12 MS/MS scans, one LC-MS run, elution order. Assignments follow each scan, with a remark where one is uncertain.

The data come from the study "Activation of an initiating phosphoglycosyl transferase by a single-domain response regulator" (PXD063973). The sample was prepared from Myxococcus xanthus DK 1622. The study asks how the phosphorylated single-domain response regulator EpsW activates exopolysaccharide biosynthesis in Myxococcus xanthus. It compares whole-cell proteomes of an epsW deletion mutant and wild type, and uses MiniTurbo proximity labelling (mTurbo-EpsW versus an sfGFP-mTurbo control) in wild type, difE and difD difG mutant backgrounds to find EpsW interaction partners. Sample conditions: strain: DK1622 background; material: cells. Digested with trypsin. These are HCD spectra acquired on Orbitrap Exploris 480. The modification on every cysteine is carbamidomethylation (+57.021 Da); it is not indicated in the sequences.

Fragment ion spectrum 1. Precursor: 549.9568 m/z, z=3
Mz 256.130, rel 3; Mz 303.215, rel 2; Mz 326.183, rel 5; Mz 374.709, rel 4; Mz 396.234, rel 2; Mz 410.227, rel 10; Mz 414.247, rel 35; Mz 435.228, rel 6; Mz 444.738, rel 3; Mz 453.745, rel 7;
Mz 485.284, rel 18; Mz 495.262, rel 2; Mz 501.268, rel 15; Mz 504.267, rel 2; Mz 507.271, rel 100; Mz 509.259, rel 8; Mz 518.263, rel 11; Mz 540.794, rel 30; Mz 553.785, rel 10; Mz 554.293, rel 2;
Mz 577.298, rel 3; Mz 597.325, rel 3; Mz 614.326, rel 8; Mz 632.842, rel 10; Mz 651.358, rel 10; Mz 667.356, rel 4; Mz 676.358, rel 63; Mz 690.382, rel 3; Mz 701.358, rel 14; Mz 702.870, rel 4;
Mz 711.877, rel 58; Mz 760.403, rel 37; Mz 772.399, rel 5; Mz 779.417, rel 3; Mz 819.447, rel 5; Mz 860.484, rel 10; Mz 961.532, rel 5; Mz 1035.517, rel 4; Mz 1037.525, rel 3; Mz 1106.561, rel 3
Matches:
- GAPASARPAPASEAPAAR, 0.99
PTMs: none
Calculated mass: 1646.8489 Da
Backbone bonds with an ion: 11 of 17
Neutral mass: 1646.849 Da
Interpreted peaks: y(4) 414.247, y(5) 485.284, y(6) 614.326, y(7) 701.358, y(8) 772.399, y(9)²⁺ 435.228, y(12)²⁺ 597.325, y(13)²⁺ 632.842, y(14)²⁺ 676.358, y(15)²⁺ 711.877, y(16)²⁺ 760.403, y(16)³⁺ 507.271, b(9) 779.417, y(4)-H2O 396.234, y(14)-H2O²⁺ 667.356, y(15)-H2O²⁺ 702.870, b(12)-NH3²⁺ 509.259, int PAS 256.130

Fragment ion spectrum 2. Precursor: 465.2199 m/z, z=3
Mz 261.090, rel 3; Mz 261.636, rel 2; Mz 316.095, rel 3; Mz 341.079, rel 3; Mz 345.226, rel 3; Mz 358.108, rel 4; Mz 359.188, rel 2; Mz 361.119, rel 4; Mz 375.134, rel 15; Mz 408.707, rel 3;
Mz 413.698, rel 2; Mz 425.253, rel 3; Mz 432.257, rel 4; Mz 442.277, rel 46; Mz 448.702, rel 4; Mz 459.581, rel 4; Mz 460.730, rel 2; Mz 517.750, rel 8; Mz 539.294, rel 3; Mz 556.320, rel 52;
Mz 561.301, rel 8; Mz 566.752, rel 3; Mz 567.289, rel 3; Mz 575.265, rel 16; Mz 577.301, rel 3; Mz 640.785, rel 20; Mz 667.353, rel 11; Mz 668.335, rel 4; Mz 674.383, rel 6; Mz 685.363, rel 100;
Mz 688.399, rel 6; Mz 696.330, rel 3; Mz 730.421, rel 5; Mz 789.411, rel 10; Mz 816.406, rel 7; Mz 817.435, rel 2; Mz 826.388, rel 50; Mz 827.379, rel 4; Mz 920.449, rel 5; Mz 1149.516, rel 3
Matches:
- IMDNMDLEREK, 0.99
PTMs: none
Calculated mass: 1392.6377 Da
Backbone bonds with an ion: 8 of 10
Neutral mass: 1392.638 Da
Interpreted peaks: y(3) 432.257, y(4) 561.301, y(5) 674.383, y(6) 789.411, y(7) 920.449, y(7)²⁺ 460.730, y(8)²⁺ 517.750, y(9) 1149.516, y(9)²⁺ 575.265, y(10)²⁺ 640.785, y(9)-NH3²⁺ 566.752

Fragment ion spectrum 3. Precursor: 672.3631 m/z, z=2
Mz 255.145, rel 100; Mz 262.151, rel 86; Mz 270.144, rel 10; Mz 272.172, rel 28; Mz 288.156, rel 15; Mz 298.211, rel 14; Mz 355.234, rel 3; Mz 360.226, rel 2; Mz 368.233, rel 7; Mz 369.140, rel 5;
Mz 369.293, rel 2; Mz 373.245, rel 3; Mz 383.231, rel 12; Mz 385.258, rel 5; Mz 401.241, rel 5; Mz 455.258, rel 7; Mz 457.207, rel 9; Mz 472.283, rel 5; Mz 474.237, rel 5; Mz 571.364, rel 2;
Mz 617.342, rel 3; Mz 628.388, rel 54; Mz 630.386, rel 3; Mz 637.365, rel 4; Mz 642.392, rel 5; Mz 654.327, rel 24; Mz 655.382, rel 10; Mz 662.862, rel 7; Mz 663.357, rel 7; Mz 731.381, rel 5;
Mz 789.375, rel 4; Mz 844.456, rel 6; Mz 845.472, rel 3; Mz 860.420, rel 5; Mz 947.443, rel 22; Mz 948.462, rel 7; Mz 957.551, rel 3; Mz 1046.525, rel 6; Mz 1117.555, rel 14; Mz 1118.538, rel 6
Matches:
- ILAVSANDAEAAAK, 0.90
PTMs: none
Calculated mass: 1342.7092 Da
Backbone bonds with an ion: 6 of 13
Neutral mass: 1342.712 Da
Interpreted peaks: y(4) 360.226, y(8) 789.375, y(9) 860.420, y(10) 947.443, y(11) 1046.525, y(12) 1117.555, b(3) 298.211, precursor-H2O²⁺ 663.357

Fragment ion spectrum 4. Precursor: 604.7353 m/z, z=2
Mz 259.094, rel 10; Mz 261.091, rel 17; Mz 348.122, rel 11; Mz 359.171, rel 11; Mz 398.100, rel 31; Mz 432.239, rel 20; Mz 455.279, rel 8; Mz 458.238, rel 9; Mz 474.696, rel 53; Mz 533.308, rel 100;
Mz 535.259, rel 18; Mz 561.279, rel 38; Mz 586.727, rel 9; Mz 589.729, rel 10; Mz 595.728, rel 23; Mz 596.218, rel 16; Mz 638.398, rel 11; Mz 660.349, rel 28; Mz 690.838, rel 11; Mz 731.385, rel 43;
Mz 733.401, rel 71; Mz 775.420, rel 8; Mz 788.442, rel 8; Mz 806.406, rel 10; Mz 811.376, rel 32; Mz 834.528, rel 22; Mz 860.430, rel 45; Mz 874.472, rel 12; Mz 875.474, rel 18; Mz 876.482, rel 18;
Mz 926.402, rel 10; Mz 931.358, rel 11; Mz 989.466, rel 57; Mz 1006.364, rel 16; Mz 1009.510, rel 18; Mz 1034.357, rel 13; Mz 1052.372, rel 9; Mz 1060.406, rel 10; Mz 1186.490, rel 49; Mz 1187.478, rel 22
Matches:
- MEDFESSWR + a sodium ion in place of a proton (+21.982 Da) (site open), 0.90
Neutral mass: 1207.456 Da
Interpreted peaks: y(4) 535.259, y(6) 811.376, y(7) 926.402, b(3) 398.100, b(8) 1034.357, y(8)-NH3 1060.406, a(8) 1006.364, precursor-H2O²⁺ 595.728, precursor-NH3²⁺ 596.218

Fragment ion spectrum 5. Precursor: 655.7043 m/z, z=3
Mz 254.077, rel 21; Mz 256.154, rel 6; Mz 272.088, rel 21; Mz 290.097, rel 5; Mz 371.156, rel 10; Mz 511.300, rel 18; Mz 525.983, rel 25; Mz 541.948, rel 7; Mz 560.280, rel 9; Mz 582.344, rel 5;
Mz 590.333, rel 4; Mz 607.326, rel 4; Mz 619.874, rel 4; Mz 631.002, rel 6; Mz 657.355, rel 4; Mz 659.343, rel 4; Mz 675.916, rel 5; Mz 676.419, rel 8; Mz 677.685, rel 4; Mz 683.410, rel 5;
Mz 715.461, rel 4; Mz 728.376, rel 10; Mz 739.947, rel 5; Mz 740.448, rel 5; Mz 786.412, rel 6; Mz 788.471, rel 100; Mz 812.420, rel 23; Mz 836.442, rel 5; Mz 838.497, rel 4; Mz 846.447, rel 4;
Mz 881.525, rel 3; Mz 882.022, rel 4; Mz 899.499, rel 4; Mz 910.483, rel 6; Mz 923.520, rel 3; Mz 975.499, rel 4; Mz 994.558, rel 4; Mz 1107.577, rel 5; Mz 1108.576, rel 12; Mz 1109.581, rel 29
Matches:
- DSSVPQLQVVLDRPALAR isolated at M+1, 0.90
PTMs: none
Calculated mass: 1963.0851 Da
Backbone bonds with an ion: 5 of 17
Neutral mass: 1964.091 Da (M+1 peak)
Interpreted peaks: y(12)²⁺ 675.916, y(13)²⁺ 739.947, y(14)²⁺ 788.471, y(16)²⁺ 881.525, b(3) 290.097, b(3)-H2O 272.088, b(4)-H2O 371.156, y(12)²⁺ iso1 676.419, y(13)²⁺ iso1 740.448, y(16)²⁺ iso1 882.022

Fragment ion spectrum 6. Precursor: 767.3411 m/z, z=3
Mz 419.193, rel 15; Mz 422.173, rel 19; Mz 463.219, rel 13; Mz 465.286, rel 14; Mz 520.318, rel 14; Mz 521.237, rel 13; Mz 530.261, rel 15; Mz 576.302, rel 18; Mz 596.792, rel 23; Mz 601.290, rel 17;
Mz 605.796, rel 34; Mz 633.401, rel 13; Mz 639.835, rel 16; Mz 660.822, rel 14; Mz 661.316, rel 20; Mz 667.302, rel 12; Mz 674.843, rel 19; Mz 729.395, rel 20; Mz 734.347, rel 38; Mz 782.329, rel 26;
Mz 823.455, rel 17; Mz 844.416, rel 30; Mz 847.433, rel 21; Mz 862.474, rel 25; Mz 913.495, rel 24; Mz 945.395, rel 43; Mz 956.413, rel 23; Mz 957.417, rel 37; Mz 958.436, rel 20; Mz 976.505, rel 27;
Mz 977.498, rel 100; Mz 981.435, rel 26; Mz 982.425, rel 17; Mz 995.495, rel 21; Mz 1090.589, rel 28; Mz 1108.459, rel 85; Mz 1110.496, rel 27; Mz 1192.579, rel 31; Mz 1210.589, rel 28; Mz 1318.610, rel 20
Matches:
- FAEAIGDYN(deam)PIYYDEEYAR, 0.55
- FAEAIGDYNPIYYDEEYAR isolated at M+1, 0.35
The 1 Da shift has two readings: isotope or deamidation.
Neutral mass: 2299.001 Da
Interpreted peaks (first sequence): y(5) 667.302, y(6) 782.329, y(7) 945.395, y(8) 1108.459, y(10) 1318.610, b(4) 419.193, b(9) 982.425, y(4)-NH3 521.237

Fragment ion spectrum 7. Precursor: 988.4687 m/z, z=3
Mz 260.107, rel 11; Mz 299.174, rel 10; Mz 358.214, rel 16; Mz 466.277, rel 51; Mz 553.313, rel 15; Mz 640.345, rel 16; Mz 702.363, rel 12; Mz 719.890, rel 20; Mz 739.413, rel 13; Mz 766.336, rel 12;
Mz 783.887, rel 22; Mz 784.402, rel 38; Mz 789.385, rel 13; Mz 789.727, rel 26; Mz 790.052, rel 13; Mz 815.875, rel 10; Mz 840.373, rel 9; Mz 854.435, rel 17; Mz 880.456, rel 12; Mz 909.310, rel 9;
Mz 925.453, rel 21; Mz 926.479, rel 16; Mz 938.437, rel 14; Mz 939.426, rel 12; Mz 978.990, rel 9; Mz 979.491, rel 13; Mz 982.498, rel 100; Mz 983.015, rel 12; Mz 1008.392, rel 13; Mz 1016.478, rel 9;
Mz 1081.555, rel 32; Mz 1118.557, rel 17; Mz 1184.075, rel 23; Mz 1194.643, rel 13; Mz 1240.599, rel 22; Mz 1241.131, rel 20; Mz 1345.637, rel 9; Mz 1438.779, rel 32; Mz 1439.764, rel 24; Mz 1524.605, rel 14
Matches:
- FDDADESEVTSEAQPFLVGADVSSPPPR isolated at M+1, 0.90
PTMs: none
Calculated mass: 2961.3516 Da
Backbone bonds with an ion: 11 of 27
Neutral mass: 2962.384 Da (M+1 peak)
Interpreted peaks: y(4) 466.277, y(5) 553.313, y(6) 640.345, y(7) 739.413, y(8) 854.435, y(10) 982.498, y(11) 1081.555, y(12) 1194.643, y(14) 1438.779, y(14)²⁺ 719.890, b(8) 909.310, b(9) 1008.392, b(14) 1524.605, int PFL 358.214

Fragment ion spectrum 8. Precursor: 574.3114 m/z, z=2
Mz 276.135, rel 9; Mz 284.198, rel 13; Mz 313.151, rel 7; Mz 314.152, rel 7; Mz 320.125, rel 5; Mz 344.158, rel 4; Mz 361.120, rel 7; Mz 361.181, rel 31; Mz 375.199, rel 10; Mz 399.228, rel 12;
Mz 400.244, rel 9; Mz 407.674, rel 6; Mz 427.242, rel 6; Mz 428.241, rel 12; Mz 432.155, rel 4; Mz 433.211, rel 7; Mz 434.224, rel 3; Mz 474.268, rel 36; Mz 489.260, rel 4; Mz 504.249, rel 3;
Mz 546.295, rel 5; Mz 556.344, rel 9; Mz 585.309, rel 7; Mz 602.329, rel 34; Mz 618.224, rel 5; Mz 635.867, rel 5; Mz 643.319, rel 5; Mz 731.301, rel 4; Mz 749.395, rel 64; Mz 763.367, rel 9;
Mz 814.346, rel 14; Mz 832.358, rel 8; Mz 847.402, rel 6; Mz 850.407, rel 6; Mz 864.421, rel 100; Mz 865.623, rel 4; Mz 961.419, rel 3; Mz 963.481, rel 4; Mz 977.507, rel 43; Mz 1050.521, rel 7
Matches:
- GLLDFQLN(deam)AR, 0.85
PTMs: deamidation on N8
Calculated mass: 1146.6033 Da
Backbone bonds with an ion: 6 of 9
Neutral mass: 1146.608 Da
Interpreted peaks: y(3) 361.181, y(4) 474.268, y(5) 602.329, y(6) 749.395, y(6)²⁺ 375.199, y(7) 864.421, y(8) 977.507, y(8)²⁺ 489.260, b(3) 284.198, b(4) 399.228, b(5) 546.295, y(3)-NH3 344.158, y(5)-NH3 585.309, y(7)-NH3 847.402, int FQ 276.135, int LDFQ 504.249

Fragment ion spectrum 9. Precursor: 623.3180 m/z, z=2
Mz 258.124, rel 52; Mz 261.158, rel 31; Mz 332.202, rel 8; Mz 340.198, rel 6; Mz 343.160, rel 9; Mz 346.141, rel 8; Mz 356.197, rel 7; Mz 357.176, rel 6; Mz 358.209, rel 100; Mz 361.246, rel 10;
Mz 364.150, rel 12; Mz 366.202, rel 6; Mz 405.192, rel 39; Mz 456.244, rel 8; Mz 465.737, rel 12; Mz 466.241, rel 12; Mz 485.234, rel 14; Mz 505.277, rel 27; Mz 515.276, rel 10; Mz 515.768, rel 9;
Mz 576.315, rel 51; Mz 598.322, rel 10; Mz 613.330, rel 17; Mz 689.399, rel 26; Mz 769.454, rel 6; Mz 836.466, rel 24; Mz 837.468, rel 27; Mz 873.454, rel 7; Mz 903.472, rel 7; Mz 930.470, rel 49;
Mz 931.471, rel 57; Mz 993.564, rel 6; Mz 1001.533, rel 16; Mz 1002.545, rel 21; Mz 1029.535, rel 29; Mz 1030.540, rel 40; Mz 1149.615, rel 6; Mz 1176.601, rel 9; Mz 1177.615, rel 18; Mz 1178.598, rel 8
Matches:
- ADLNAIVDQLSS, 0.60
Neutral mass: 1244.621 Da
Interpreted peaks: b(5) 485.234, b(6) 598.322

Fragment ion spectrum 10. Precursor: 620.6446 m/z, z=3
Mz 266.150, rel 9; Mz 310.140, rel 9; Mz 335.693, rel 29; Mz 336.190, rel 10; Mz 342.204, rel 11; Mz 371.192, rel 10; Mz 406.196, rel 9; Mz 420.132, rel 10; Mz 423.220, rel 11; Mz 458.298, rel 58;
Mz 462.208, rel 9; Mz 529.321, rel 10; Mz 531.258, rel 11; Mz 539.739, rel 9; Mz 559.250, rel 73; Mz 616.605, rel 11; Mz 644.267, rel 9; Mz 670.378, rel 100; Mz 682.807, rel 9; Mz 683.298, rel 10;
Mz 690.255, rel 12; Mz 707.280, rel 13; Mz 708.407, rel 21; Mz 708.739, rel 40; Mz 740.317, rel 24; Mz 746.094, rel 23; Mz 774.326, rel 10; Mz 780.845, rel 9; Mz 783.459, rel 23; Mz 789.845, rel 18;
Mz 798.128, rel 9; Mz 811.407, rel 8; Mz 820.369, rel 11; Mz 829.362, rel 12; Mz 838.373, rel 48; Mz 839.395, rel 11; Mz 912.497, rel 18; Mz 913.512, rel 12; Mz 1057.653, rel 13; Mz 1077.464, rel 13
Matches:
- FGNN(deam)SWLQELPDPITK, 0.50
- FGN(deam)NSWLQELPDPITK, 0.40
Localization is not certain.
Neutral mass: 1858.912 Da
Interpreted peaks (first sequence): y(4) 458.298, y(6) 670.378, y(6)²⁺ 335.693, y(7) 783.459, y(8) 912.497, b(6) 707.280, b(7) 820.369, b(9) 1077.464, b(6)-NH3 690.255, int PDP 310.140, int LQE 371.192

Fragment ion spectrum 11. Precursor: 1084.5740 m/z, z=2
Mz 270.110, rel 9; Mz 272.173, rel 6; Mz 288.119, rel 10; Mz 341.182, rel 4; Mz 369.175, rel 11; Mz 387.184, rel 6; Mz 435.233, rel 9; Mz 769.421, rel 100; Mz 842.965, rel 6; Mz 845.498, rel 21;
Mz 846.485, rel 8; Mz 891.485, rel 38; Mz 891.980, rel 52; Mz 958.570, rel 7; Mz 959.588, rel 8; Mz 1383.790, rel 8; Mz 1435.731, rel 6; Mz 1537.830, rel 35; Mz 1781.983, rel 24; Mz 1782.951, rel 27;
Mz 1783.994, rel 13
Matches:
- GETVPFPGPGGVDIPITVYPR, 0.90
PTMs: none
Calculated mass: 2167.1314 Da
Backbone bonds with an ion: 9 of 20
Neutral mass: 2167.133 Da
Interpreted peaks: y(2) 272.173, y(3) 435.233, y(7) 845.498, y(8) 958.570, y(13) 1383.790, y(15) 1537.830, y(15)²⁺ 769.421, y(16)²⁺ 842.965, y(17) 1781.983, y(17)²⁺ 891.485, b(3) 288.119, b(4) 387.184, b(3)-H2O 270.110, b(4)-H2O 369.175, y(17)²⁺ iso1 891.980

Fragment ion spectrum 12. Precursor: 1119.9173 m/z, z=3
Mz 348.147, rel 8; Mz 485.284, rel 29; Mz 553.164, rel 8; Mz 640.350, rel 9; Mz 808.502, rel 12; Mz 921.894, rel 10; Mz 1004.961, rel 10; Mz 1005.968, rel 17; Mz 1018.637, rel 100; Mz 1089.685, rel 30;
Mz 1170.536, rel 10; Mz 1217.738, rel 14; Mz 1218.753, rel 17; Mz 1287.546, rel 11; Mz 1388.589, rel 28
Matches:
- VCSHCAQETTLTPDELLALQAPLPLLPGGVR isolated at M+1, 0.90
PTMs: only the fixed ones
Calculated mass: 3355.7268 Da
Backbone bonds with an ion: 8 of 30
Neutral mass: 3356.730 Da (M+1 peak)
Interpreted peaks: y(5) 485.284, y(8) 808.502, y(10) 1018.637, y(11) 1089.685, y(12) 1217.738, b(11) 1287.546, b(12) 1388.589, b(16)²⁺ 921.894, b(18)-H2O²⁺ 1004.961